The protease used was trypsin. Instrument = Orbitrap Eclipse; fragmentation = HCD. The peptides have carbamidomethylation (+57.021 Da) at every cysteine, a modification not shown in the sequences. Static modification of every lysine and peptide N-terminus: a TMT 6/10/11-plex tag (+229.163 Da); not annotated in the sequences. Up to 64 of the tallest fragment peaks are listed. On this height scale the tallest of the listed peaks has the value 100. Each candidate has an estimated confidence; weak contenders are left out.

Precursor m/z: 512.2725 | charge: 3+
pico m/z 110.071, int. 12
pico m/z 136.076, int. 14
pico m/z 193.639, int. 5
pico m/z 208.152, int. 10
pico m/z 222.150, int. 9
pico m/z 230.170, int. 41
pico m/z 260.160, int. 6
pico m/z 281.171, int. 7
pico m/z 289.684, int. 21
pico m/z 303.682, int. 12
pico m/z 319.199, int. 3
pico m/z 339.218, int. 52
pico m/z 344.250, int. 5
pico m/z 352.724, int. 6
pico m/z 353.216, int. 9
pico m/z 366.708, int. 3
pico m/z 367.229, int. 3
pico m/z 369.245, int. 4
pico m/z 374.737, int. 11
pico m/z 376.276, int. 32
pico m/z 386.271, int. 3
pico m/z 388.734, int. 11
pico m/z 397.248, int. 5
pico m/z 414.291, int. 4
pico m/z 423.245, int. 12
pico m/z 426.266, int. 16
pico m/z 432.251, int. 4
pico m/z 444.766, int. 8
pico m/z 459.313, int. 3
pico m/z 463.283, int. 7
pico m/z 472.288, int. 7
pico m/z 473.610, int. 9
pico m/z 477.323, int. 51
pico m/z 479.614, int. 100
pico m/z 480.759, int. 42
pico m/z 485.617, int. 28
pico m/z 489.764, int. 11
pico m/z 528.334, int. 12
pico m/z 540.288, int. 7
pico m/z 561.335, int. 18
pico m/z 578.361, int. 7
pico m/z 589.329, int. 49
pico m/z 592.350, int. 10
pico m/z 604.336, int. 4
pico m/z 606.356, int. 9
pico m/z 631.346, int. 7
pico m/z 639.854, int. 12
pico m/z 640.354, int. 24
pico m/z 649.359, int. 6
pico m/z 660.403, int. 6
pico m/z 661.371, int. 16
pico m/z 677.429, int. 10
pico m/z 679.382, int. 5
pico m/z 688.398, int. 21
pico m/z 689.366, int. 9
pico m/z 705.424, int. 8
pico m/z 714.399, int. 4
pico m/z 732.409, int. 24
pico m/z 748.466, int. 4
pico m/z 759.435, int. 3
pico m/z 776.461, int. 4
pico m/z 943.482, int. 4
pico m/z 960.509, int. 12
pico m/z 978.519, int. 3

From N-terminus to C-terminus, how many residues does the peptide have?
Residues: 9.

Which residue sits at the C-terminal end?
That is lysine (K).

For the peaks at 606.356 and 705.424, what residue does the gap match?
It works out to 99.068, which fits valine (V) (residue mass 99.068).

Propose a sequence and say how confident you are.
- RGYVAS(ph)DTK - 0.99

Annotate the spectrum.
376.28 [y1] | 477.32 [y2] | 592.35 [y3] | 386.27 [b1] | 193.64 [b1 2+] | 222.15 [b2 2+] | 606.36 [b3] | 303.68 [b3 2+] | 705.42 [b4] | 353.22 [b4 2+] | 776.46 [b5] | 388.73 [b5 2+] | 459.31 [y2-H2O] | 661.37 [y4-H3PO4] | 732.41 [y5-H3PO4] | 366.71 [y5-H3PO4 2+] | 426.27 [b2-NH3] | 589.33 [b3-NH3] | 688.40 [b4-NH3] | 759.44 [b5-NH3] | 423.25 [b6-H3PO4 2+] | 960.51 [b7-H3PO4] | 480.76 [b7-H3PO4 2+] | 578.36 [a3] | 677.43 [a4] | 748.47 [a5] | 479.61 [precursor-H3PO4 3+] | 136.08 [Imm-Y] | 230.17 [intact tag]

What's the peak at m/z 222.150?
What appears at m/z 222.150 is b2 2+, namely the first 2 residues (RG), charge 2+.